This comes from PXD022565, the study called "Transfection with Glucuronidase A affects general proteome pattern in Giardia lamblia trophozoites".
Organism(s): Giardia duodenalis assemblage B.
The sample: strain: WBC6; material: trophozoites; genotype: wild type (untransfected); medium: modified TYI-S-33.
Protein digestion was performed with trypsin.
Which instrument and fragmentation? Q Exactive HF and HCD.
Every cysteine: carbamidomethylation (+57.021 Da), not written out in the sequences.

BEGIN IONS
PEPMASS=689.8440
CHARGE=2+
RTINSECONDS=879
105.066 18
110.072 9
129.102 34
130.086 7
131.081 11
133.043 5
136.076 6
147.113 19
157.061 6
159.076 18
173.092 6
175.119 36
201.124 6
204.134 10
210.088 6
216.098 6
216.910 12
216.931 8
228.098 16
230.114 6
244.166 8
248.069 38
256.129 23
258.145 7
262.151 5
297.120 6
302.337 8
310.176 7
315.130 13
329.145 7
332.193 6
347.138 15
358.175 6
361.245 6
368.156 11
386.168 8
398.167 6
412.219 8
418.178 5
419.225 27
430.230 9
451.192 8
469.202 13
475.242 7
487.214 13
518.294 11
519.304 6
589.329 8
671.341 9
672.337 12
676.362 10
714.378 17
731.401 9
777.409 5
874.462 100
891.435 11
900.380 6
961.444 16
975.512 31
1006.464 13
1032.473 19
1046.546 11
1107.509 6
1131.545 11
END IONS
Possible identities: {"ASSSATPTSAVSQGK": "confident"}
Modified residues: none | Chemical formula: C55H95N17O24 | Theoretical neutral mass: 1377.6736 Da | Precursor mass error: -0.1 ppm | Intensity explained: 44% | Cleavages seen: 12 of 14 | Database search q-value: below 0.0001 | Stretches of unproven order: A1-S2
Annotated peaks: {"y9": 874.46, "y1-H2O": 129.10, "y10": 975.51, "y4": 419.23, "y1": 147.11, "b2": 159.08, "b3-H2O": 228.10, "b6-H2O": 487.21, "b4-H2O": 315.13, "a2": 131.08, "y5": 518.29, "y11": 1046.55, "y2": 204.13, "y7": 676.36, "b5-H2O": 386.17, "y6": 589.33, "y1-NH3": 130.09, "int. SAV": 258.15, "y3": 332.19, "y8": 777.41}
Probably mixed in: SCVASCPANSTPK/2 at m/z 689.81, with y2 244.17, b2 248.07, b3 347.14, b4 418.18, y7 714.38, y9 961.44, y10 1032.47, y11 1131.55